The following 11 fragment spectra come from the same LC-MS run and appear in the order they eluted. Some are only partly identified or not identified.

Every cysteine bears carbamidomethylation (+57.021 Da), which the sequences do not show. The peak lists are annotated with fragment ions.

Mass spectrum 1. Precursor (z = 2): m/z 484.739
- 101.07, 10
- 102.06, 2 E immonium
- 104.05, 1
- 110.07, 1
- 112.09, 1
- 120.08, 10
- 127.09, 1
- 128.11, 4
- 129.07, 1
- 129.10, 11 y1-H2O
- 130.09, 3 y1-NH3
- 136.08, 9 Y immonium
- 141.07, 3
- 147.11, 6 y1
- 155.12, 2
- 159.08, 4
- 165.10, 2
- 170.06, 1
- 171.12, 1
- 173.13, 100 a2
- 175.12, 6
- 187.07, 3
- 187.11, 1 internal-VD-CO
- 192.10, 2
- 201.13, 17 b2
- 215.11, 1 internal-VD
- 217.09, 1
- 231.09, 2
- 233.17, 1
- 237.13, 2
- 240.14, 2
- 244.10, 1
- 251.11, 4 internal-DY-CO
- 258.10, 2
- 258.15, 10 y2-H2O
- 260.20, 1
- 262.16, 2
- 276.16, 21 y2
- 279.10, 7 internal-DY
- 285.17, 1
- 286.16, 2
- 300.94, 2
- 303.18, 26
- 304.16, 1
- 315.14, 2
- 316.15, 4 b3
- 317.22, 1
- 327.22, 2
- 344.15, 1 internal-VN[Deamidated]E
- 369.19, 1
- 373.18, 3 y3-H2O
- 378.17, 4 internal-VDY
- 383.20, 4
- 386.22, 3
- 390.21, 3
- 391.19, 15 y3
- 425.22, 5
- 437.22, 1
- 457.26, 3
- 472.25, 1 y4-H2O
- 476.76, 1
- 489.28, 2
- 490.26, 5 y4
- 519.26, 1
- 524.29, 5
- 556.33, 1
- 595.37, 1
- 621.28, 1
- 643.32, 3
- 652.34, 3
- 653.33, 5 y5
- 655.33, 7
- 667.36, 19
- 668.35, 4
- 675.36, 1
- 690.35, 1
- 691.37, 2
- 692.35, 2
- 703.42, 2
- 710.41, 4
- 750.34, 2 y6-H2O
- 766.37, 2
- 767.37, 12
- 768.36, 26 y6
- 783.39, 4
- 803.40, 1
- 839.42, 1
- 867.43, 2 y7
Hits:
#1 TVDYVN[Deamidated]EK (firm)
Matched intensity: 56% | Protein's organism: Brochothrix thermosphacta

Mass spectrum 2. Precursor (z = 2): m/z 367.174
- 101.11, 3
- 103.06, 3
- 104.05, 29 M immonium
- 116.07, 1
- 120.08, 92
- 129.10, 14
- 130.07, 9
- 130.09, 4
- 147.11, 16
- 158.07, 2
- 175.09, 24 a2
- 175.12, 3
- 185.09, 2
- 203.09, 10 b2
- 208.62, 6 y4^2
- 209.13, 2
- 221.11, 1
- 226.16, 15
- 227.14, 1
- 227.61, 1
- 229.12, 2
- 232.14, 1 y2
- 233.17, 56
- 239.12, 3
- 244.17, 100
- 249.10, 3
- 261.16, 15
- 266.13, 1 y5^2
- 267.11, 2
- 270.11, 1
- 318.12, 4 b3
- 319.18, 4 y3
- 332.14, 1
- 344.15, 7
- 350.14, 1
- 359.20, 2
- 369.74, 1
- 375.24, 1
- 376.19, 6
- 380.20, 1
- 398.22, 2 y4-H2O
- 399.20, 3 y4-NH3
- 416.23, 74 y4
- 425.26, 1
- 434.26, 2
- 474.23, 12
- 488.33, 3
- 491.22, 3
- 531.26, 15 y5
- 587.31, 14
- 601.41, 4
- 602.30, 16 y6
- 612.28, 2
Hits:
#1 MADPSGR (firm)
Matched intensity: 32% | Protein's organism: Brochothrix thermosphacta

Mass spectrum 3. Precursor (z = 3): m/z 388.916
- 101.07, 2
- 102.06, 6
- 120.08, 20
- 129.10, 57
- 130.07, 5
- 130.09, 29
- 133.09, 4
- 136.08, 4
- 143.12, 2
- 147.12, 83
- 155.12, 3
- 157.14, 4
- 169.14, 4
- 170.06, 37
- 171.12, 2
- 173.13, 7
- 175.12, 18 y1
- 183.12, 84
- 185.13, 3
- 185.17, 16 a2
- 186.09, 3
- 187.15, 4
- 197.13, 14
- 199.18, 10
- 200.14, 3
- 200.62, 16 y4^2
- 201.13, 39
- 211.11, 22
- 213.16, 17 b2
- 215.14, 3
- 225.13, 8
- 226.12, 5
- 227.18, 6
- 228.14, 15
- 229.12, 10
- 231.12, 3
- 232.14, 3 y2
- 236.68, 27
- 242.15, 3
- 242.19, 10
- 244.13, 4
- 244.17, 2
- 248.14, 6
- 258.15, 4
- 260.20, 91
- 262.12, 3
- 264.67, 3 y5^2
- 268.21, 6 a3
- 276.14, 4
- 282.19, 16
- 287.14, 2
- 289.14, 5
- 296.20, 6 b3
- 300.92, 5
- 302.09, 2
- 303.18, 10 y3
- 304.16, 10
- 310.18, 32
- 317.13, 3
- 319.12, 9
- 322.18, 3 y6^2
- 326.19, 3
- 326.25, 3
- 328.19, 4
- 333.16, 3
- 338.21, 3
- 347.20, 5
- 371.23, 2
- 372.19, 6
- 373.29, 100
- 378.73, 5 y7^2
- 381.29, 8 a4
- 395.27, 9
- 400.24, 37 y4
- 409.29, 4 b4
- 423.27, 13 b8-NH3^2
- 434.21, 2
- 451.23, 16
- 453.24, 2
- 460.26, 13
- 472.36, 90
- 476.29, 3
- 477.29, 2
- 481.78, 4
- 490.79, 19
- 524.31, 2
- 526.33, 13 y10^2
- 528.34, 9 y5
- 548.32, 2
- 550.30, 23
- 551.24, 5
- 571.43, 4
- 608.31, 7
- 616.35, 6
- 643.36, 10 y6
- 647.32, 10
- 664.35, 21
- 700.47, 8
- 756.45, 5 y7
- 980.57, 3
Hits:
#1 LVT[Dehydrated]LLDKPAGR (tentative)

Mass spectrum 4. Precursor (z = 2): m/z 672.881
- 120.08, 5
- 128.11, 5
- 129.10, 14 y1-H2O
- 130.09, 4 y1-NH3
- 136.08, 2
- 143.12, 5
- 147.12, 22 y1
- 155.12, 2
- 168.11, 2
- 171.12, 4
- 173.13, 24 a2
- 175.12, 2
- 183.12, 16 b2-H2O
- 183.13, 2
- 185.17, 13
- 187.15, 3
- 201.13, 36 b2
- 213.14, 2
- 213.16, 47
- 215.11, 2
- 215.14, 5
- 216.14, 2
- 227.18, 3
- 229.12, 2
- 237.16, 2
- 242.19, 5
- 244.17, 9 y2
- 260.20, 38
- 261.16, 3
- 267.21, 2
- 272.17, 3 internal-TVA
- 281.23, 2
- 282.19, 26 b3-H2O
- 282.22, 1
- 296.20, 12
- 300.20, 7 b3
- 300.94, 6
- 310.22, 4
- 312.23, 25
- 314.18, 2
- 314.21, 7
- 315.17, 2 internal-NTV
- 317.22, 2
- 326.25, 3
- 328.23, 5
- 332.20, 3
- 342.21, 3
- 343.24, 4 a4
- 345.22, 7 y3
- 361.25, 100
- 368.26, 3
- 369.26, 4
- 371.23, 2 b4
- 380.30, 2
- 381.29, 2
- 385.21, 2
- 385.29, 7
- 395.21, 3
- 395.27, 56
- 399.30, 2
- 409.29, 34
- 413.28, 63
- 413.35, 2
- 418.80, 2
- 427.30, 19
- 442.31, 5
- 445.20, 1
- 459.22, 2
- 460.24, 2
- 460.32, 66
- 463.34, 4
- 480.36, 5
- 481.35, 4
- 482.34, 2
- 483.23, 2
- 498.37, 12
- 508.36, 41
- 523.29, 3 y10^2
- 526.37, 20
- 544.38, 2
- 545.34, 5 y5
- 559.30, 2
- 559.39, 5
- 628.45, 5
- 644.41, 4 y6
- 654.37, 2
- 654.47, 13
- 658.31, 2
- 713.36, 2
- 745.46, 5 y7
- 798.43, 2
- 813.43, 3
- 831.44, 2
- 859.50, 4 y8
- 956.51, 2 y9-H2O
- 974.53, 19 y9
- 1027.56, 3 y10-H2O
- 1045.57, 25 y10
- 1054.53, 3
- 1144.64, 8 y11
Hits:
#1 VTVAN[Deamidated]NTVSLTPK (firm)
Matched intensity: 26%

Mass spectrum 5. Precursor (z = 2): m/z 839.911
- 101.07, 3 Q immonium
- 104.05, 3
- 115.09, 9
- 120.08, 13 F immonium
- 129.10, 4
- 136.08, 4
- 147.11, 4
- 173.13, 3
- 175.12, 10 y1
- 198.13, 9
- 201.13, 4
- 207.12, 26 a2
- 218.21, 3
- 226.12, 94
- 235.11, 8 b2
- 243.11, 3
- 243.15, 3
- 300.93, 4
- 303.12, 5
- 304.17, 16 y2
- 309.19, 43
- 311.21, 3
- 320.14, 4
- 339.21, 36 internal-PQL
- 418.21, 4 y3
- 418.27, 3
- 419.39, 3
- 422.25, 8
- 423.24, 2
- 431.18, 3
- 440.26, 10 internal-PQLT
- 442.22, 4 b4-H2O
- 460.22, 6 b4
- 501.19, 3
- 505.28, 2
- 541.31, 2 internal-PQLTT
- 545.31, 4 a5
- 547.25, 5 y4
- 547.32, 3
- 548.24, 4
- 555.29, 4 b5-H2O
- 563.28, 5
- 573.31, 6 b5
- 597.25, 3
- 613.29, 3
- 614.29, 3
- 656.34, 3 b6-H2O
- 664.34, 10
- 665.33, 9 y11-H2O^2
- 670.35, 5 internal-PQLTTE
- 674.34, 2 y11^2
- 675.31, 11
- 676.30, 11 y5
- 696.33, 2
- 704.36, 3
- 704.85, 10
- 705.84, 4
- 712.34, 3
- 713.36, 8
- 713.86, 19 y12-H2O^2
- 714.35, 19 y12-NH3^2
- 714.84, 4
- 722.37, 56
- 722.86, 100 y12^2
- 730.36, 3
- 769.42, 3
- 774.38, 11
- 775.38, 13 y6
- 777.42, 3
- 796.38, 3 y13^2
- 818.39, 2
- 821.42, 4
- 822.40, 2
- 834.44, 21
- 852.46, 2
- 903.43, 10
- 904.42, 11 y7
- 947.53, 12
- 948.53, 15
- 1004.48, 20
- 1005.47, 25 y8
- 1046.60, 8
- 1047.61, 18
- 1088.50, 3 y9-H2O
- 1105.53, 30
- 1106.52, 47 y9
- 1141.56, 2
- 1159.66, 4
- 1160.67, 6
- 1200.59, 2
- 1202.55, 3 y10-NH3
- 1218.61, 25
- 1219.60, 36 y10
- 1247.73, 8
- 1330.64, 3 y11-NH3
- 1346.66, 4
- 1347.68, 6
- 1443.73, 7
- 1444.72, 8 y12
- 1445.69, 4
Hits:
#1 SFPQLTTEVQ[Deamidated]ENER (tentative)
#2 SFPQLTTEVQEN[Deamidated]ER (speculative)
The peaks do not settle the modification site.
Protein's organism: Brochothrix thermosphacta

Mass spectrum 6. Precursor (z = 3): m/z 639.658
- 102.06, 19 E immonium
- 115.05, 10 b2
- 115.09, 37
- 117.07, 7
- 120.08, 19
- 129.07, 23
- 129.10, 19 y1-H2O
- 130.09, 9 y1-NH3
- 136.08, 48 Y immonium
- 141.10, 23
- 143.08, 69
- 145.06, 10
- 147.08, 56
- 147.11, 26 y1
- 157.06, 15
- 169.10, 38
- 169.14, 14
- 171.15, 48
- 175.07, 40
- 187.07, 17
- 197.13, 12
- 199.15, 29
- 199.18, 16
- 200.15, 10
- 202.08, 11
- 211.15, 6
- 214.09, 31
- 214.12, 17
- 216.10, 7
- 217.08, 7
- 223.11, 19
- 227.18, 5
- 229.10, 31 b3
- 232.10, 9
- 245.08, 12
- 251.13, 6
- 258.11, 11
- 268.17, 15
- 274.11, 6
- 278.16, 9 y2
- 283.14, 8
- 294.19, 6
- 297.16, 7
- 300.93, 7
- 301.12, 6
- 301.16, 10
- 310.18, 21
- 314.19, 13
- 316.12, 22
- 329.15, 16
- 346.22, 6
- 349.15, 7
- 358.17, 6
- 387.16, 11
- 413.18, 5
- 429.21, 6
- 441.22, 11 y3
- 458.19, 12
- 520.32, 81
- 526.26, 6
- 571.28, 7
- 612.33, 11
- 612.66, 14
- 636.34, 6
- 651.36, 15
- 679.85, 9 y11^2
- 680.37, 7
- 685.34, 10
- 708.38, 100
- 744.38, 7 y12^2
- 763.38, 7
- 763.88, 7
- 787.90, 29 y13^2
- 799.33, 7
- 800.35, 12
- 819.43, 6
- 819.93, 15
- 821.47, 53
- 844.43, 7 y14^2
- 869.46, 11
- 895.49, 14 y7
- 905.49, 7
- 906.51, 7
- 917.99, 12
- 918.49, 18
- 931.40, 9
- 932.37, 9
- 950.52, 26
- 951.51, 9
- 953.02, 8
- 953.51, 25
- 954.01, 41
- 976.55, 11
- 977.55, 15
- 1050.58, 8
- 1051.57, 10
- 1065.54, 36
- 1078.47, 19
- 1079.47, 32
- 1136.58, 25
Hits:
#1 GGNISEGYDKPIMIYMK as its M+1 isotope (good)
Matched intensity: 14% | Protein's organism: Brochothrix thermosphacta

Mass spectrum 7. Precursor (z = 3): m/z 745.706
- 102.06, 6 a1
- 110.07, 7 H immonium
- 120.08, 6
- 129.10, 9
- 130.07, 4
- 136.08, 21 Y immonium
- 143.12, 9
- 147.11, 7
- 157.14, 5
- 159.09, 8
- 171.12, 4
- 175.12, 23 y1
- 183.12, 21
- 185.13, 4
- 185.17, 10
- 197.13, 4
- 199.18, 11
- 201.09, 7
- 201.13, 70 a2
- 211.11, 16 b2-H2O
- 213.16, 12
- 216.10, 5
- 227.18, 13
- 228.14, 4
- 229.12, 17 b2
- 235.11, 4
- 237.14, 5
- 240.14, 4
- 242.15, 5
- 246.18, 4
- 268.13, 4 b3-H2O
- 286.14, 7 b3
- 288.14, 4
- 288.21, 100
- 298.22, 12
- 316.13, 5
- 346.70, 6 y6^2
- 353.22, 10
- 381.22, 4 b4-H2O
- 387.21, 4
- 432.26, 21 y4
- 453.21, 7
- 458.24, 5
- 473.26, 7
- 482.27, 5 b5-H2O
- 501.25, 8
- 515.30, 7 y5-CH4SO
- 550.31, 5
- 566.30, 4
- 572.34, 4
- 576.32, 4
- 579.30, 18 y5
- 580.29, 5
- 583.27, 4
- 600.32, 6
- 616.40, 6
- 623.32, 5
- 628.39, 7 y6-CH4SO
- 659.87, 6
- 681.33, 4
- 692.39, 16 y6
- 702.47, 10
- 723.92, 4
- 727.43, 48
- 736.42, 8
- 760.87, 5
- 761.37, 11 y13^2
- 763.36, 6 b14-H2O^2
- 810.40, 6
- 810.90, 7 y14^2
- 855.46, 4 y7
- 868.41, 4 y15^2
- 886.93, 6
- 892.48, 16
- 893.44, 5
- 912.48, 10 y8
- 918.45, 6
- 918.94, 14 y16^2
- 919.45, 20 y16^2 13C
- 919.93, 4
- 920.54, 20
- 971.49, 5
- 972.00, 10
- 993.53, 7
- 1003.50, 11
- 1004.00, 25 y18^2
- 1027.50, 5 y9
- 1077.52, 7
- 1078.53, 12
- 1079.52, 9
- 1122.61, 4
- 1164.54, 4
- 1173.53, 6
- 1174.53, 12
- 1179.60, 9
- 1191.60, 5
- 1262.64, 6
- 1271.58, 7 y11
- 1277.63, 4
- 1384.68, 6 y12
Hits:
#1 EVGLTDVHLDEN[Deamidated]GYLM[Oxidation]GTVR (firm)
Matched intensity: 37% | Protein's organism: Brochothrix thermosphacta

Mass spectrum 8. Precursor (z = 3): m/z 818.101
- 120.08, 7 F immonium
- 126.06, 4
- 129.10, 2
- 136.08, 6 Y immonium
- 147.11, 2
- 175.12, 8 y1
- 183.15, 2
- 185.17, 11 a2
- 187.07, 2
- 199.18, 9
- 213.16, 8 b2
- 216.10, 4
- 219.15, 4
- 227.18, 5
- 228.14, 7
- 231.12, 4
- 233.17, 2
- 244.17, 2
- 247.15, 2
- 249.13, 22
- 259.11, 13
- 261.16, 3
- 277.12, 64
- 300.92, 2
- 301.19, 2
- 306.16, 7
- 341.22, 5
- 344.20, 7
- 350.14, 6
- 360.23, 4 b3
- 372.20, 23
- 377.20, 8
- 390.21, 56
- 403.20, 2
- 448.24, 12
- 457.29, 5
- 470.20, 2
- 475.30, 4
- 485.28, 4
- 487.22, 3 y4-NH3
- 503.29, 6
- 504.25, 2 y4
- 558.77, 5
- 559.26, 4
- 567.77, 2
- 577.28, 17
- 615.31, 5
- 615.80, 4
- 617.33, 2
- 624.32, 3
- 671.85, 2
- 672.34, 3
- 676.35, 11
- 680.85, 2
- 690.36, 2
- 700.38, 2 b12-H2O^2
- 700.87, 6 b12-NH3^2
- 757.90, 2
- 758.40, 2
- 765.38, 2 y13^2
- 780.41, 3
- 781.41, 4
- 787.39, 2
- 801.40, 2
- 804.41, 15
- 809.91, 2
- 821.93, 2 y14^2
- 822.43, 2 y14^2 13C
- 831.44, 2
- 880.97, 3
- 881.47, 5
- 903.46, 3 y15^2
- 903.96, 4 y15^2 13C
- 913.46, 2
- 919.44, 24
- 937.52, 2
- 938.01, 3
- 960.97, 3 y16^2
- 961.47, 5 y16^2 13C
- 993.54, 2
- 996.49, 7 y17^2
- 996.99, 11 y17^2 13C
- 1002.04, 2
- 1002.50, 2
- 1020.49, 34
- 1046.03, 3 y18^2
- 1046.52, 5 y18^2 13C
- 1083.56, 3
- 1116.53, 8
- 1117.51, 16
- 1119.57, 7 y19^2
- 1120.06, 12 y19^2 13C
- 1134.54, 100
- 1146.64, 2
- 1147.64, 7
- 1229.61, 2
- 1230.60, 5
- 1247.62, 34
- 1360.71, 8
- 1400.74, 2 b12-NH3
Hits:
#1 VIFVADYIEPNREFPGVEEAR as its M+2 isotope (good)
Matched intensity: 16% | Protein's organism: Brochothrix thermosphacta

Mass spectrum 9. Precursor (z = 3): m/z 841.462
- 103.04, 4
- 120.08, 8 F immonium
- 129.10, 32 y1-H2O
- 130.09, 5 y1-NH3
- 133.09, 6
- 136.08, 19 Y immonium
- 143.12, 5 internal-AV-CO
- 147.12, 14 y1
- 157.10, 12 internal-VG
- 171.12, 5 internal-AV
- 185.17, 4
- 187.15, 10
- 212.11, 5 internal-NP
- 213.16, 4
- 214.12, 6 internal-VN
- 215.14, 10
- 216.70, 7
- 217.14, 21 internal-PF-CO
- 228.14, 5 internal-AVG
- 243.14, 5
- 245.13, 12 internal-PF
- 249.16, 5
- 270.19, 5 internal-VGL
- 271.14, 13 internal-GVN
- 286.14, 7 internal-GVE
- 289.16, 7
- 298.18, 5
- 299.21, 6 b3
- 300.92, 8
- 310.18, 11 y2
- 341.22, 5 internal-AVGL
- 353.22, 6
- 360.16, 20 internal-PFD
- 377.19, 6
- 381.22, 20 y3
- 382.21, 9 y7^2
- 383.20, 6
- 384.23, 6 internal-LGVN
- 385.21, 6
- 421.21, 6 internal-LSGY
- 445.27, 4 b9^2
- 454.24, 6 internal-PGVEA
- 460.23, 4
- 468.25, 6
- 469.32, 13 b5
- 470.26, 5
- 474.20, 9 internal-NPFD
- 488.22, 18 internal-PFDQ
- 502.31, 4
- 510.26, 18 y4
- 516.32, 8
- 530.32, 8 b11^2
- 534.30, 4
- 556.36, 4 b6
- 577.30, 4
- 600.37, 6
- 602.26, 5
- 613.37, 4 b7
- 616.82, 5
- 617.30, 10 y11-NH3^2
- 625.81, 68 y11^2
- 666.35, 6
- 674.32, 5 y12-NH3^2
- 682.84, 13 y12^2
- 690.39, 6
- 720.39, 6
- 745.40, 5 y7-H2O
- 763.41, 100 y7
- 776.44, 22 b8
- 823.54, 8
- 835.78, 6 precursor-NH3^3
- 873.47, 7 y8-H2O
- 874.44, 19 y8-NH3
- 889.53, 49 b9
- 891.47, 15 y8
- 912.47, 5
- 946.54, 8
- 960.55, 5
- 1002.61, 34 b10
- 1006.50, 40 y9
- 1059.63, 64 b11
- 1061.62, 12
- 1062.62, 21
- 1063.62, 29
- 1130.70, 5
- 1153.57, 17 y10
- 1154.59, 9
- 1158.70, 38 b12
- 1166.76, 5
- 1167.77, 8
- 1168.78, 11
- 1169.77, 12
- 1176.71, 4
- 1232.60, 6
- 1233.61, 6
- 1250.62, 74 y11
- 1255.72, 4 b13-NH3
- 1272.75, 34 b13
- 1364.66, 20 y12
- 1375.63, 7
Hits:
#1 KAVGLSGYLLGVNPFDQPGVEAYK (firm)
Matched intensity: 75% | Protein's organism: Brochothrix thermosphacta

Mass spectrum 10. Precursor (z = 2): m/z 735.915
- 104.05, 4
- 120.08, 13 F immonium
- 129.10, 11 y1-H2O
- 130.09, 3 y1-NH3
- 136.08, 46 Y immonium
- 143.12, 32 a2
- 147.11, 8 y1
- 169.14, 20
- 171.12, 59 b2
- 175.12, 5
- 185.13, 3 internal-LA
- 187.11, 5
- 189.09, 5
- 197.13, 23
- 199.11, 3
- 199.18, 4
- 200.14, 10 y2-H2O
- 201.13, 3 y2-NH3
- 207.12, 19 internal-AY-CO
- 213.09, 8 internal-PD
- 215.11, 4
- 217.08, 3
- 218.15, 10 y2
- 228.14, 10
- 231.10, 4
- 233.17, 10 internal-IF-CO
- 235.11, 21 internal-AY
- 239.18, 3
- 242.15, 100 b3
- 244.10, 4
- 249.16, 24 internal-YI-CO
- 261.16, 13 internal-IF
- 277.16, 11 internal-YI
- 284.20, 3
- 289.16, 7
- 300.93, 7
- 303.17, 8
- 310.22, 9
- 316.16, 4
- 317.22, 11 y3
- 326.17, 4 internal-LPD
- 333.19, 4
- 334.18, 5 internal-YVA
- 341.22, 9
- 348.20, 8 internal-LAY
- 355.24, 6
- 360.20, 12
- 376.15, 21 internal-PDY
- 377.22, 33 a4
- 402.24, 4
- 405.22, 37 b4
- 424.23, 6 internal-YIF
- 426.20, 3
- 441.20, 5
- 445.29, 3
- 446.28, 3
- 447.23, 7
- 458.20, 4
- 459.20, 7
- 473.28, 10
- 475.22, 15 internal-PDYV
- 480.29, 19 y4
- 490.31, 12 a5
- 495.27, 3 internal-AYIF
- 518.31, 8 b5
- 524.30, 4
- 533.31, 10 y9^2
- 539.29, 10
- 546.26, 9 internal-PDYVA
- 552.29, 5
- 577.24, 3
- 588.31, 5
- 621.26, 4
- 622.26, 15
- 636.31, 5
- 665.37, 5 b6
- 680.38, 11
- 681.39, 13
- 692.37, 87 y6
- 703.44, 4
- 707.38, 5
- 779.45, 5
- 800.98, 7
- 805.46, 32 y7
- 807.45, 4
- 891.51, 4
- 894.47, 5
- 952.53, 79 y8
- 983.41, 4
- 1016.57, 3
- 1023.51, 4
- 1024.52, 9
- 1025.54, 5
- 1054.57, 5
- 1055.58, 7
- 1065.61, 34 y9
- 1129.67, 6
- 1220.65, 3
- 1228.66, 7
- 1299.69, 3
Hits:
#1 GLAYIFLPDYVAK as its M+1 isotope (firm)
Matched intensity: 69%

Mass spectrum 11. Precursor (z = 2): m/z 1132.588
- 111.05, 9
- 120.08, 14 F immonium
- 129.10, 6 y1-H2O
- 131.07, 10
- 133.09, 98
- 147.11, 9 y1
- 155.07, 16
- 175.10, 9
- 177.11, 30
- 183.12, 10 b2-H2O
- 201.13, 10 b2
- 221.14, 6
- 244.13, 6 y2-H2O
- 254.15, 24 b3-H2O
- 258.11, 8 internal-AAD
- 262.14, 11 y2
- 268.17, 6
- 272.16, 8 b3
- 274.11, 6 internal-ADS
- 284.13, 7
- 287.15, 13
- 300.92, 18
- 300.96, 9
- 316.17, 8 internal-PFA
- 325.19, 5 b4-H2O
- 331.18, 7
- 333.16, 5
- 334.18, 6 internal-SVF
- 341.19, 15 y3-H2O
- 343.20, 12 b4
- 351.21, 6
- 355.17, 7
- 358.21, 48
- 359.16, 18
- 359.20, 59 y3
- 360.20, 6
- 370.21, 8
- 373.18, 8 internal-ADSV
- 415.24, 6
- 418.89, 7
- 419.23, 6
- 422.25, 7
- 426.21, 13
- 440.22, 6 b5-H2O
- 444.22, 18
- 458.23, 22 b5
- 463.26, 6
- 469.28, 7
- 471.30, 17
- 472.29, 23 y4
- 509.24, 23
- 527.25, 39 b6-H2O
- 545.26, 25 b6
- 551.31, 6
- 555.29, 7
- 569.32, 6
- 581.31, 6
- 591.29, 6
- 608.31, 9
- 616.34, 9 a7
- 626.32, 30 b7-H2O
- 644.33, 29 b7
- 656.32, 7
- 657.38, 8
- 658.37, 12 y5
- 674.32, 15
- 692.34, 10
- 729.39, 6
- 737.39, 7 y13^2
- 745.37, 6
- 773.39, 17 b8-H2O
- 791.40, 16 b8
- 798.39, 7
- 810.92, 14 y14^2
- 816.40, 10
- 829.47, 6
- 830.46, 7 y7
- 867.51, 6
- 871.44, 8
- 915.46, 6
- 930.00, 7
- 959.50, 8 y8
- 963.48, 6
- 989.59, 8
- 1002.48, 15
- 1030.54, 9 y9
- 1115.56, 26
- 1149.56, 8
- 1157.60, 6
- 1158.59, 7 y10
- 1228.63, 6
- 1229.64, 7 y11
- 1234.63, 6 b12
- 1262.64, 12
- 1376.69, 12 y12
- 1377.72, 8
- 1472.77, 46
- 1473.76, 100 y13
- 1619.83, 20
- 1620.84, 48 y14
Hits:
#1 VTAADSVFPFAQAETAWLPN[Deamidated]K (good)
Matched intensity: 47% | Protein's organism: Brochothrix thermosphacta

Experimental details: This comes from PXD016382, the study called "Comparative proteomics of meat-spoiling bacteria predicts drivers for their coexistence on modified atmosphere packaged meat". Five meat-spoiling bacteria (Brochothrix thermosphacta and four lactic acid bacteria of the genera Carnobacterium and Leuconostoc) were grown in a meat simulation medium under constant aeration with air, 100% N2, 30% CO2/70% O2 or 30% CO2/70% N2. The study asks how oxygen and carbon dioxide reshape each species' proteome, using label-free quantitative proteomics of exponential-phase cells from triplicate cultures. Conditions of this sample: material: bacterial cells; medium: meat simulation medium; time: exponential growth phase. Enzyme: trypsin. The spectra come from Q Exactive HF-X, and fragmentation was by HCD.